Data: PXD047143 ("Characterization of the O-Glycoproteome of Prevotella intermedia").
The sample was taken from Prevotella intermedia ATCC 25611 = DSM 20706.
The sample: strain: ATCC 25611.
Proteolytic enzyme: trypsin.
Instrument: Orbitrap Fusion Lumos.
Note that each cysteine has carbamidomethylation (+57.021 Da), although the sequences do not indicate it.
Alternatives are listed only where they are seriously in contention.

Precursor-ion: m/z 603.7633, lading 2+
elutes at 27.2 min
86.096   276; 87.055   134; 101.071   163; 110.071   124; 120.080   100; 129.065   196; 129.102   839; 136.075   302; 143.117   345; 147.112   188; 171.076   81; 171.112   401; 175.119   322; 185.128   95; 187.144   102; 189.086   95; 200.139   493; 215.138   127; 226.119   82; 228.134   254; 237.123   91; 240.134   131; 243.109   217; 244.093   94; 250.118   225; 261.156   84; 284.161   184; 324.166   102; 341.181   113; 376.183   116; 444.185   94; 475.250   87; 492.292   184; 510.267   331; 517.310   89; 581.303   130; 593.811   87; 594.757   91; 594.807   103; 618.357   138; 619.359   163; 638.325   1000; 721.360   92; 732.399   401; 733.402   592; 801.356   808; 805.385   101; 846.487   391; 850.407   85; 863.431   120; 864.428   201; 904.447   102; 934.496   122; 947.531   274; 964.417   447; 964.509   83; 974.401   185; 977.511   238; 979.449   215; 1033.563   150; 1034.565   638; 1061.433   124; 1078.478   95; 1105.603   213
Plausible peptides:
1) GANYM(diox)GASFTR	90%
Modifications: dioxidation on M5 | Theoretical neutral mass: 1205.5135 Da | Explained intensity: 31% | Cleavages seen: 7 of 10 | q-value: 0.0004 | Order taken from the database: G1-A2, S8-T10
Peaks accounted for:
86.096   276 (n/a); 87.055   134 (immonium N); 101.071   163 (a(2)); 110.071   124 (n/a); 120.080   100 (immonium F); 129.065   196 (b(2)); 129.102   839 (n/a); 136.075   302 (immonium Y); 143.117   345 (n/a); 147.112   188 (n/a); 171.076   81 (n/a); 171.112   401 (n/a); 175.119   322 (y(1)); 185.128   95 (n/a); 187.144   102 (n/a); 189.086   95 (n/a); 200.139   493 (n/a); 215.138   127 (n/a); 226.119   82 (n/a); 228.134   254 (n/a); 237.123   91 (n/a); 240.134   131 (n/a); 243.109   217 (b(3)); 244.093   94 (n/a); 250.118   225 (n/a); 261.156   84 (n/a); 284.161   184 (n/a); 324.166   102 (n/a); 341.181   113 (n/a); 376.183   116 (n/a); 444.185   94 (n/a); 475.250   87 (n/a); 492.292   184 (n/a); 510.267   331 (y(4)); 517.310   89 (n/a); 581.303   130 (y(5)); 593.811   87 (n/a); 594.757   91 (prec-H2O 2+); 594.807   103 (n/a); 618.357   138 (n/a); 619.359   163 (n/a); 638.325   1000 (y(6)); 721.360   92 (n/a); 732.399   401 (n/a); 733.402   592 (n/a); 801.356   808 (y(7)); 805.385   101 (n/a); 846.487   391 (n/a); 850.407   85 (n/a); 863.431   120 (n/a); 864.428   201 (n/a); 904.447   102 (n/a); 934.496   122 (n/a); 947.531   274 (n/a); 964.417   447 (y(8)); 964.509   83 (n/a); 974.401   185 (n/a); 977.511   238 (n/a); 979.449   215 (n/a); 1033.563   150 (n/a); 1034.565   638 (n/a); 1061.433   124 (y(9)-NH3); 1078.478   95 (n/a); 1105.603   213 (n/a)